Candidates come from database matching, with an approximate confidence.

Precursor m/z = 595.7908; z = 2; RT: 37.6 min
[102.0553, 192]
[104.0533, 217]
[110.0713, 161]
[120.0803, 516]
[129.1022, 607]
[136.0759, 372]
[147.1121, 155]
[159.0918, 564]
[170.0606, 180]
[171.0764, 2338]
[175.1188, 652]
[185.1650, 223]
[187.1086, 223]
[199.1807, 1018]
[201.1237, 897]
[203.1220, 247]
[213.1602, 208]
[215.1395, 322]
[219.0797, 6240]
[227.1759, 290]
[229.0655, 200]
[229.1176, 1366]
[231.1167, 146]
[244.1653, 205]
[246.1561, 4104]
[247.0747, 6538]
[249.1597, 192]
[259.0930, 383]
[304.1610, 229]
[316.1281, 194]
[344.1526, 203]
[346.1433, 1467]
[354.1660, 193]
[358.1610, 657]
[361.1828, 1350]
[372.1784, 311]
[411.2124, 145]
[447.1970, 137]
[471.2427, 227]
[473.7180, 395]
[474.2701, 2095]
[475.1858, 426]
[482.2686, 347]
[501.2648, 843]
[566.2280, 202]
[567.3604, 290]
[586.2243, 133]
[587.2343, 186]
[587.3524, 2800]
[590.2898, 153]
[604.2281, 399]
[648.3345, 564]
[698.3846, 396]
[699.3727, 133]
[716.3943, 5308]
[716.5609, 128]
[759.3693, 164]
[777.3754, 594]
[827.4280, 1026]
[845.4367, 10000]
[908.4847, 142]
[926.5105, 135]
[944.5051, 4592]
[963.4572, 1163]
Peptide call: DMVEEIIDAR 99%
Mods: none
Chemical formula: C49H83N13O19S
Theoretical neutral mass: 1189.5649 Da
Matched intensity: 81%
Bonds covered: 8 of 9
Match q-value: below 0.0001
Source protein: BFN domain-containing protein (Celly_1953, F0RD74)
Position in protein: 98-107
Taxon: Cellulophaga lytica
Order not fixed by the main ion series: D1-M2
Annotation:
imm. E 102.06
imm. M 104.05
y_1 175.12
internal-II-CO 199.18
internal-VE-CO 201.12
internal-MV-CO 203.12
a_2 219.08
internal-II 227.18
b_2-H2O 229.07
internal-VE 229.12
internal-MV 231.12
y_2 246.16
b_2 247.07
internal-EE 259.09
y_3-NH3 344.15
b_3 346.14
internal-EEI-H2O 354.17
internal-VEE 358.16
y_3 361.18
internal-EEI 372.18
internal-VEEI 471.24
y_4 474.27
b_4 475.19
y_5 587.35
b_5 604.23
y_6-H2O 698.38
y_6-NH3 699.37
y_6 716.39
y_7-H2O 827.43
y_7 845.44
y_8 944.51

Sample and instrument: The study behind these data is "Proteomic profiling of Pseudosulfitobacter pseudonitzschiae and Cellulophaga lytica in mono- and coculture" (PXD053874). Species listed for the study: Cellulophaga lytica and Pseudosulfitobacter pseudonitzschiae. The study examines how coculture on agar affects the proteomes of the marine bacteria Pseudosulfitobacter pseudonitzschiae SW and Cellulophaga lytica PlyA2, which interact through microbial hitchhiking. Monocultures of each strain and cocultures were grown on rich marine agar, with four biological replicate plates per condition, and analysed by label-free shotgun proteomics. Sample details: material: cells from agar colonies; medium: RMAR agar (1.2% agar). Proteins were cut into peptides with trypsin. Recorded with HCD fragmentation (instrument: Orbitrap Exploris 480).